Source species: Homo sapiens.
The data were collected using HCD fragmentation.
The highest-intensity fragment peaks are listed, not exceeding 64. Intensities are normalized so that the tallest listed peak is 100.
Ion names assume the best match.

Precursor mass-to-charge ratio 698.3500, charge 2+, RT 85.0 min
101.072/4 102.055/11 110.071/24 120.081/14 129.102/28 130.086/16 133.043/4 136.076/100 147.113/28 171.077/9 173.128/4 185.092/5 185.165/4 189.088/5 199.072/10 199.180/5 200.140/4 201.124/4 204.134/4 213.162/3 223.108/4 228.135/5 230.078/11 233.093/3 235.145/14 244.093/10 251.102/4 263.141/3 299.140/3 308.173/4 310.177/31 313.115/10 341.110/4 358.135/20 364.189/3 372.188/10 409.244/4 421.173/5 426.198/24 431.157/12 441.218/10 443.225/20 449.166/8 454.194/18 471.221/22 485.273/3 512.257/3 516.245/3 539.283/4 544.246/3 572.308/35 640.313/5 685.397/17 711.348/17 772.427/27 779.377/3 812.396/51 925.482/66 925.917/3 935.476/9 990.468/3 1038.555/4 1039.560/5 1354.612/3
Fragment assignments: 147.11 y1, 310.18 y2, 441.22 y3, 512.26 y4, 640.31 y5, 711.35 y6, 812.40 y7, 925.48 y8, 244.09 b3, 358.14 b4, 471.22 b5, 129.10 y1-18, 130.09 y1-17, 341.11 b4-17, 454.19 b5-17, 101.07 a2, 443.23 a5, 200.14 int(NI-28), 228.14 int(NI), 230.08 int(DN), 372.19 int(TAQA), 136.08 imm(Y)
Possible peptides:
* AGDNIITAQAMYK | firm
PTMs: none | Formula: C60H98N16O20S | Backbone bonds with an ion: 10 of 12 | Organism: Homo sapiens | Measured neutral mass: 1394.685 Da